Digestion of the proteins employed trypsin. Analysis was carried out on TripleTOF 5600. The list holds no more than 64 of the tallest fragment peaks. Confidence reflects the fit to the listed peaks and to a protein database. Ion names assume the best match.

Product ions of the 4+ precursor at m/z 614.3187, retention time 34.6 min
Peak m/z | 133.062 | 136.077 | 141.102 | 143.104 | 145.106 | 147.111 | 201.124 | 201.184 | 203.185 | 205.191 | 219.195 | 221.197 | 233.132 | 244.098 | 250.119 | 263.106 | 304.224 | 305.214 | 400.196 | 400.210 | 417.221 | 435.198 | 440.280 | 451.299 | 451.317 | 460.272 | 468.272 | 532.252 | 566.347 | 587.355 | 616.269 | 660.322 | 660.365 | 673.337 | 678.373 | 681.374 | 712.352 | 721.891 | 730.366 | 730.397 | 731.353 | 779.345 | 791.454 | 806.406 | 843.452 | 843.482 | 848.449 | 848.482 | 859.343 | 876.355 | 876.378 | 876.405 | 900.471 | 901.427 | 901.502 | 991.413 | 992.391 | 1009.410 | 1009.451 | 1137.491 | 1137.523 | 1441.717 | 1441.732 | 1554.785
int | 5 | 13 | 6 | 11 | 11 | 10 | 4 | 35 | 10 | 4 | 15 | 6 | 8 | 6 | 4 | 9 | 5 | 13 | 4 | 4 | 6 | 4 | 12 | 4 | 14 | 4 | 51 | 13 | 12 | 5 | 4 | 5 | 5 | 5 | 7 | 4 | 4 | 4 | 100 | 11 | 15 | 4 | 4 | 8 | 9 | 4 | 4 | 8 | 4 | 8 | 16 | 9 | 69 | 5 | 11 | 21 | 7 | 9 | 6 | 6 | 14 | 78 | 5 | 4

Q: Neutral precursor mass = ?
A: That works out to 2453.246 Da: (m/z − 1.00728) × 4.

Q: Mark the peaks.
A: 136.077 immonium Y; 305.214 intact tag; 417.221 internal PYR; 435.198 internal YRD; 440.280 a1; 451.317 y1; 468.272 b1; 532.252 internal PYRD; 566.347 y2; 587.355 a2; 681.374 y3; 712.352 b3-H2O; 730.366 b3; 806.406 y11(2+); 843.452 b4; 900.471 b5; 1441.717 y9; 1554.785 y10

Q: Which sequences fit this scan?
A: (itraq8)-YFDLGLPYRDQTDDK(itraq8) [99%]

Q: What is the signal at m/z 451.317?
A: Peak m/z 451.317 -> y1: the last residue (K), charge 1+.

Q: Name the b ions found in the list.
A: b1, b3, b4 and b5.

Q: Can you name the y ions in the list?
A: y1, y2, y3, y9, y10 and y11.